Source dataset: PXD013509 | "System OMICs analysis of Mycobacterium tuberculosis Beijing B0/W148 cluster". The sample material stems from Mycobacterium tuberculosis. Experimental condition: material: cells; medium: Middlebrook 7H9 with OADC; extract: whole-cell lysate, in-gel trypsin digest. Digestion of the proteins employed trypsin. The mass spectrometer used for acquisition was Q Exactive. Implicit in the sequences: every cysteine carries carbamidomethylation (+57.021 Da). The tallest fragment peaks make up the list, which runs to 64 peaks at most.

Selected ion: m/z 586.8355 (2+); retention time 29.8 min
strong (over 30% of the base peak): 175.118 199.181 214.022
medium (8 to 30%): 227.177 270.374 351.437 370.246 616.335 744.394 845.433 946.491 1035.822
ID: LLTTQGADVVR (99%)
Modified residues: none
Calculated mass: 1171.6561 Da
Error: +0.3 ppm
Cleavages seen: 5 of 10
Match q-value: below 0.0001
Source protein: Arginine--tRNA ligase (argS, P9WFW5)
Location: 153-163
Protein's organism: Mycobacterium tuberculosis
Neutral mass: 1171.656 Da
Identified fragments: 175.118 y1; 199.181 a2; 227.177 b2; 616.335 y6; 744.394 y7; 845.433 y8; 946.491 y9